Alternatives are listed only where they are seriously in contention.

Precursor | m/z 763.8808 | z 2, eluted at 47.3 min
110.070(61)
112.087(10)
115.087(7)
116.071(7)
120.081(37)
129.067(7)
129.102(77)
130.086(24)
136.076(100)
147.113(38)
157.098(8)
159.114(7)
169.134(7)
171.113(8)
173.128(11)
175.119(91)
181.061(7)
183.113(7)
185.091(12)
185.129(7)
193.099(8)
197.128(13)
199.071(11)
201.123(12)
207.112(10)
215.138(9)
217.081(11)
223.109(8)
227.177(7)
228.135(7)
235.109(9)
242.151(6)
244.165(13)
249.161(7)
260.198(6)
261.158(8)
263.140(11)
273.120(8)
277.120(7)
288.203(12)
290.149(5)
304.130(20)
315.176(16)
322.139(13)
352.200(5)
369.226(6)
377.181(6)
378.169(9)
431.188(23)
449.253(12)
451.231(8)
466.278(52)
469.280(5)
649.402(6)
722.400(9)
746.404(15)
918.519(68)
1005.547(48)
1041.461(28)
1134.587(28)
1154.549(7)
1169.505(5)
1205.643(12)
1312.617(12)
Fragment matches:
175.119  y1
369.226  y3
466.278  y4
722.400  y6
918.519  y8
1005.547  y9
1134.587  y10
1205.643  y11
322.139  b3
352.200  y3-NH3
449.253  y4-NH3
304.130  b3-H2O
157.098  internal SP-CO
169.134  internal PV-CO
185.091  internal SP
197.128  internal PV
199.071  internal ES-H2O
207.112  internal YA-CO
217.081  internal ES
228.135  internal VQ
235.109  internal YA
451.231  internal QQPP
112.087  imm. R-NH3
136.076  imm. Y
Shortlist:
* ASYAESPVQQPPPR (0.99)
PTMs: none
Formula: C67H103N19O22
Calculated monoisotopic mass: 1525.7525 Da
Precursor error: -3.6 ppm
Share of listed intensity explained: 50%
Bonds covered: 8 of 13
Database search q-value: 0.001
Organism: Schistosoma mansoni
Observed mass: 1525.747 Da
Termini: one end was not made by the enzyme

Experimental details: Derived from Schistosoma mansoni. Enzyme used for proteolysis: trypsin.